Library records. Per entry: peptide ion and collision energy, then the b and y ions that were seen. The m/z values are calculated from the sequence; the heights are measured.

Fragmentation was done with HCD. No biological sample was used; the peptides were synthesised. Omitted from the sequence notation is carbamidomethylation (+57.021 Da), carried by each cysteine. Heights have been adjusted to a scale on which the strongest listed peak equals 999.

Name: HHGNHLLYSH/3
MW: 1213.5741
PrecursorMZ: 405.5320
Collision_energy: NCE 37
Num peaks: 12
138.066 33 b2(2+)
156.077 999 y1
223.598 31 b4(2+)
243.109 451 y2
275.125 306 b2
292.128 115 b5(2+)
332.147 11 b3
348.670 29 b6(2+)
406.172 89 y3
446.189 227 b4
519.256 45 y4
583.248 152 b5

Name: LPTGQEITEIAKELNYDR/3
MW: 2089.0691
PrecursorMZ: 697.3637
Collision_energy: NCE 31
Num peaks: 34
175.119 304 y1
211.144 284 b2
290.146 35 y2
312.192 94 b3
369.213 67 b4
453.209 60 y3
469.241 164 y7(2+)
497.272 52 b5
504.759 123 y8(2+)
561.301 109 y9(2+)
567.252 244 y4
625.822 49 y10(2+)
626.314 168 b6
676.346 180 y11(2+)
680.336 340 y5
705.877 99 b13(2+)
732.888 211 y12(2+)
739.398 56 b7
797.410 258 y13(2+)
809.379 531 y6
840.446 47 b8
861.439 103 y14(2+)
889.950 716 y15(2+)
937.474 307 y7
940.473 999 y16(2+)
958.486 39 b17(2+)
969.489 214 b9
989.000 424 y17(2+)
1008.511 283 y8
1082.573 55 b10
1121.595 102 y9
1153.610 46 b11
1250.638 47 y10
1351.685 104 y11

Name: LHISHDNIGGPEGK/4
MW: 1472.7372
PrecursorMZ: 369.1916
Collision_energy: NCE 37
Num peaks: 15
147.113 392 y1
204.134 544 y2
215.618 301 y4(2+)
251.150 999 b2
294.666 198 b5(2+)
333.177 189 y3
352.180 531 b6(2+)
364.234 170 b3
386.203 45 y8(2+)
409.201 656 b7(2+)
430.230 175 y4
487.251 85 y5
544.273 60 y6
703.352 71 b6
817.395 99 b7

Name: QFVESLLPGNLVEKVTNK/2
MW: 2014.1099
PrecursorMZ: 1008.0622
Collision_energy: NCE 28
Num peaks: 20
261.156 46 y2
276.134 102 b2
362.203 98 y3
375.203 91 b3
461.272 42 y4
504.245 59 b4
589.367 44 y5
591.277 37 b5
599.843 22 y11(2+)
704.361 122 b6
756.443 21 y14(2+)
817.445 196 b7
820.965 16 y15(2+)
870.499 22 y16(2+)
1101.626 22 y10
1198.679 999 y11
1311.763 195 y12
1424.847 21 y13
1511.879 45 y14
1640.922 41 y15

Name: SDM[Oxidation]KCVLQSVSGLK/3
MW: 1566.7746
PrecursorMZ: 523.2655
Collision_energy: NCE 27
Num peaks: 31
147.113 99 y1
159.113 21 y3(2+)
203.066 122 b2
252.163 18 y5(2+)
260.197 35 y2
295.679 20 y6(2+)
317.218 75 y3
319.617 51 b5(2+)
350.102 41 b3
359.708 75 y7(2+)
369.151 213 b6(2+)
404.250 296 y4
416.250 92 y8(2+)
425.694 169 b7(2+)
478.197 36 b4
489.723 105 b8(2+)
503.319 190 y5
533.239 35 b9(2+)
545.800 17 y10(2+)
590.351 991 y6
609.847 137 y11(2+)
638.227 130 b5
683.365 315 y12(2+)
718.409 999 y7
737.296 709 b6
740.879 52 y13(2+)
831.493 234 y8
850.380 174 b7
930.562 18 y9
978.438 17 b8
1090.593 21 y10

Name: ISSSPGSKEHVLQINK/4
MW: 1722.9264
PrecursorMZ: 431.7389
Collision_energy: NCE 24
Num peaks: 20
131.081 4 y2(2+)
147.113 48 y1
201.123 96 b2
261.156 30 y2
374.240 16 y3
375.187 9 b4
408.219 11 b12(3+)
450.589 530 y12(3+)
479.600 256 y13(3+)
502.298 34 y4
505.749 55 b10(2+)
508.611 171 y14(3+)
537.621 999 y15(3+)
555.283 24 b11(2+)
615.382 73 y5
626.854 83 y11(2+)
675.380 517 y12(2+)
714.451 17 y6
718.896 145 y13(2+)
762.412 15 y14(2+)

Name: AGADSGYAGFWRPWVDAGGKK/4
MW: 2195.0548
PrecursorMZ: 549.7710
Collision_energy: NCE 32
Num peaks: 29
129.066 221 b2
147.113 180 y1
200.103 79 b3
230.648 35 y5(2+)
275.208 33 y2
288.161 42 y6(2+)
315.130 106 b4
389.251 107 y4
402.162 34 b5
459.183 141 b6
460.288 196 y5
479.261 18 y9(2+)
482.926 64 y12(3+)
501.933 42 y13(3+)
525.612 40 y14(3+)
557.312 122 y10(2+)
575.315 245 y6
622.247 166 b7
650.352 528 y11(2+)
674.383 65 y7
723.886 250 y12(2+)
750.305 36 b9
752.396 999 y13(2+)
787.915 549 y14(2+)
869.447 93 y15(2+)
897.957 115 y16(2+)
941.473 77 y17(2+)
957.515 48 y9
998.987 27 y18(2+)

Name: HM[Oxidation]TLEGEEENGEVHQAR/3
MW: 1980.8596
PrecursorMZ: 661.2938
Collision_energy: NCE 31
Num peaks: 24
175.119 400 y1
246.156 286 y2
256.140 321 y4(2+)
285.102 603 b2
305.675 172 y5(2+)
374.215 551 y3
386.149 120 b3
398.707 237 y7(2+)
455.728 215 y8(2+)
511.274 999 y4
610.342 605 y5
622.248 181 b11(2+)
628.276 472 b5
685.297 258 b6
739.385 287 y6
742.324 195 y13(2+)
796.406 706 y7
814.340 518 b7
849.390 132 y15(2+)
910.449 567 y8
943.383 417 b8
1039.492 329 y9
1168.534 139 y10
1372.532 143 b12